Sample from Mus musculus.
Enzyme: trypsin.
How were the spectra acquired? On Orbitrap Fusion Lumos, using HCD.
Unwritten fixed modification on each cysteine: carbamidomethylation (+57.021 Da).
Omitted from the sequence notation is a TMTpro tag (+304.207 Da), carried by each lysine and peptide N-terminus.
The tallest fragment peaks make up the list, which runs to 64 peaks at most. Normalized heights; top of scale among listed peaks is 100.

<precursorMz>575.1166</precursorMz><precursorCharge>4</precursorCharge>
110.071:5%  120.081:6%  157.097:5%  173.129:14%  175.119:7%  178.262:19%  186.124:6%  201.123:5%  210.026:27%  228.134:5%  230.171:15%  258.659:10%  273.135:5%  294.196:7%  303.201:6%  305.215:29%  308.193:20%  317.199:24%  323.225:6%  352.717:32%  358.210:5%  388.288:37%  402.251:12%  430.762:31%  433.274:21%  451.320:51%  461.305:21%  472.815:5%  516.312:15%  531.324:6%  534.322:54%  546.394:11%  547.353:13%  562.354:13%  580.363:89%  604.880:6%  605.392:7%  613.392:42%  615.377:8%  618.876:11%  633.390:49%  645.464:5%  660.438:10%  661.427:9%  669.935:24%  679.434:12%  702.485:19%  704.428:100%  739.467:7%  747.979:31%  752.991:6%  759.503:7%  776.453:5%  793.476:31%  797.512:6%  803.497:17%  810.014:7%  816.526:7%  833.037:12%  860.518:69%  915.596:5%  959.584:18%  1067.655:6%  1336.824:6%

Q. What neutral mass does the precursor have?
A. Mass (neutral) 2296.437 Da, computed as (m/z − 1.00728) × 4.

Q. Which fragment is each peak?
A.
  451.320 y1
  580.363 y2
  679.434 y3
  793.476 y4
  613.392 y5++
  669.935 y6++
  747.979 y8++
  797.512 y9++
  833.037 y10++
  433.274 b1
  534.322 b2
  633.390 b3
  704.428 b4
  803.497 b5
  860.518 b6
  959.584 b7
  752.991 b9++
  810.014 b10++
  562.354 y2-H2O
  661.427 y3-H2O
  776.453 y4-NH3
  604.880 y5-NH3++
  739.467 y8-NH3++
  516.312 b2-H2O
  615.377 b3-H2O
  605.392 a3
  157.097 int(VG)
  173.129 int(TV-CO)
  201.123 int(TV)
  228.134 int(AVG)
  546.394 int(IK)
  547.353 int(KN)
  645.464 int(VIK)
  660.438 int(IKN)
  702.485 int(GVIK)
  759.503 int(VIKN)
  305.215 intact tag

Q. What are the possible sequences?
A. QTVAVGVIKNVEK
ID confidence: very high, 99%

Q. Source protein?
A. Elongation factor 1-alpha 2 (Eef1a2, P62631), residues 431 to 443.

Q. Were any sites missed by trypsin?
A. The sequence shows 1: after K9.

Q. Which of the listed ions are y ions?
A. y1, y2, y3, y4, y5, y6, y8, y9 and y10.

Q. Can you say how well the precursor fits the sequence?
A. Since the calculated m/z is 575.1148, the error works out to +3.2 ppm.